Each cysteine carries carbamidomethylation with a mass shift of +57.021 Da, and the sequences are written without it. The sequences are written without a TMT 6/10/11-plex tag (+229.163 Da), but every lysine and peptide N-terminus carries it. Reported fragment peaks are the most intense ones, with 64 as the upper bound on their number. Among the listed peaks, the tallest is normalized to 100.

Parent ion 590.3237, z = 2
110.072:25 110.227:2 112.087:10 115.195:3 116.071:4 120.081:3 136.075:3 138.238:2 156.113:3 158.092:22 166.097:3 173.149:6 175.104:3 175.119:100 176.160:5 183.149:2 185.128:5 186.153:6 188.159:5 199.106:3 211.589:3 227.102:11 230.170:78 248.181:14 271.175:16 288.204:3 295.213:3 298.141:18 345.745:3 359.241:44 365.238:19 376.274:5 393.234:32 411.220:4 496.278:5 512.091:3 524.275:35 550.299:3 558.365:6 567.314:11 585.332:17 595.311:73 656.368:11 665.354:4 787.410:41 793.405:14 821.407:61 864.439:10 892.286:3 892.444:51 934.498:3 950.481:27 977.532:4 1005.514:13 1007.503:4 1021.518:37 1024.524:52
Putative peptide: YMAPEALR
Posterior probability: 99%
Also possible: none
Precursor mass error: +0.7 ppm
Explained intensity: 70%
Backbone bonds with an ion: 6 of 7
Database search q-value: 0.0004
Protein match: Interleukin-1 receptor-associated kinase 4 (IRAK4, Q9NWZ3)
Protein positions: 354-361
Protein's organism: Homo sapiens
Specificity: one end was not made by the enzyme
Residues whose order the peaks leave open: P4-E5
Ions assigned:
110.072 25 ?
110.227 2 ?
112.087 10 imm(R-NH3)
115.195 3 ?
116.071 4 ?
120.081 3 ?
136.075 3 imm(Y)
138.238 2 ?
156.113 3 ?
158.092 22 y1-NH3
166.097 3 ?
173.149 6 ?
175.104 3 ?
175.119 100 y1
176.160 5 ?
183.149 2 ?
185.128 5 internal-AL
186.153 6 ?
188.159 5 ?
199.106 3 internal-PE-CO
211.589 3 ?
227.102 11 internal-PE
230.170 78 cleaved tag
248.181 14 ?
271.175 16 y2-NH3
288.204 3 y2
295.213 3 ?
298.141 18 internal-APE
345.745 3 ?
359.241 44 y3
365.238 19 a1
376.274 5 ?
393.234 32 b1
411.220 4 ?
496.278 5 a2
512.091 3 ?
524.275 35 b2
550.299 3 ?
558.365 6 ?
567.314 11 a3
585.332 17 y5
595.311 73 b3
656.368 11 y6
665.354 4 ?
787.410 41 y7
793.405 14 ?
821.407 61 b5
864.439 10 ?
892.286 3 ?
892.444 51 b6
934.498 3 ?
950.481 27 ?
977.532 4 ?
1005.514 13 ?
1007.503 4 ?
1021.518 37 ?
1024.524 52 ?

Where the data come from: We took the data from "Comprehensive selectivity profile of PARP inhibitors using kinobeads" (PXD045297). The biological material was derived from Homo sapiens. Sample details: material: lysate mix of HEK293, K-562, HepG2 cells and placenta; method: kinobeads pull-down, TMT labelled. Enzyme used for proteolysis: trypsin.